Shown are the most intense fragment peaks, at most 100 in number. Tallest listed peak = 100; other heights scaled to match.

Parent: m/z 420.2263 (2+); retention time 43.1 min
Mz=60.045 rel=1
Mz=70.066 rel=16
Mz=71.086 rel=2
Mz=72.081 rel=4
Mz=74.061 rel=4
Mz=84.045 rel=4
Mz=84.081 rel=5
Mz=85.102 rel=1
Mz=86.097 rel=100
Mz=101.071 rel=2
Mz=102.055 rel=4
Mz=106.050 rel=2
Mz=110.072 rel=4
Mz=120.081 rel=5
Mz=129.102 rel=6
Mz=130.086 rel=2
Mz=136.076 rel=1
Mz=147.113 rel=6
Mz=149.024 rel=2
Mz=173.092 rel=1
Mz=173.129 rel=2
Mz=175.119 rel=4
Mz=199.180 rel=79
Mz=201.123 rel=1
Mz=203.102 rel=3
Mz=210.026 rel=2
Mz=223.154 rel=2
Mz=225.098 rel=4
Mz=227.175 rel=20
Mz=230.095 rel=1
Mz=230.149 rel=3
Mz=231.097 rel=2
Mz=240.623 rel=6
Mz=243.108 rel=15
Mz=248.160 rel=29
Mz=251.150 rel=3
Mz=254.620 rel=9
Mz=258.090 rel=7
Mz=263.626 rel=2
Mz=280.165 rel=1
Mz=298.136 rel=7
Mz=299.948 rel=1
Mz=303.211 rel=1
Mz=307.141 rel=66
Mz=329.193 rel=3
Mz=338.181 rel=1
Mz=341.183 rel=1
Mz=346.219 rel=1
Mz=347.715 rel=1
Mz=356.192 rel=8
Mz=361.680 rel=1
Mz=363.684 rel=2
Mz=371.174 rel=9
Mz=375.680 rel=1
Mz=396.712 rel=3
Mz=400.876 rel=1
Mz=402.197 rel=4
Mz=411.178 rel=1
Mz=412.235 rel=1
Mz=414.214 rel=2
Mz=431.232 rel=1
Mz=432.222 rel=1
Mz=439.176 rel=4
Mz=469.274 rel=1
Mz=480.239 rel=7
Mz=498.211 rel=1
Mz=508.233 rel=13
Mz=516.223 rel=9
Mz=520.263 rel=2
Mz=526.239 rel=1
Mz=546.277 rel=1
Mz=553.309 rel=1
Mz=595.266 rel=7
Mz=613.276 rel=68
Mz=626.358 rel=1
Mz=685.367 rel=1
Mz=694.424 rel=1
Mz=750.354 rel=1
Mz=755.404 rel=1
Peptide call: LLPC(+57.02)LHS, probability 99%
Mods: carbamidomethylation on C4 | Chemical formula: C37H62N10O10S | Calculated monoisotopic mass: 838.4371 Da | Error: +1.1 ppm | Intensity explained: 73% | Neutral mass: 838.438 Da | Residues whose order the peaks leave open: none
Interpreted peaks:
ion	m/z
y1	106.050
y2	243.108
y3	356.192
y4	516.223
y5	613.276
y5^2	307.141
y6^2	363.684
b2	227.175
y2-H2O	225.098
y3-H2O	338.181
y4-H2O	498.211
y5-H2O	595.266
y5-H2O^2	298.136
a2	199.180
internal LH-CO	223.154
internal PC(+57.02)-CO	230.095
internal LH	251.150
internal PC(+57.02)	258.090
internal LPC(+57.02)	371.174
internal C(+57.02)LH	411.178
internal PC(+57.02)LH	508.233
imm(S)	60.045
imm(P)	70.066
imm(L/I)	86.097
imm(H)	110.072

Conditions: Origin (species): Homo sapiens. Sample details: strain: HEK293T; material: cells; genotype: FLAG-KAP1 overexpression. The proteins were cleaved with trypsin. Instrument: Q Exactive; fragmentation: HCD.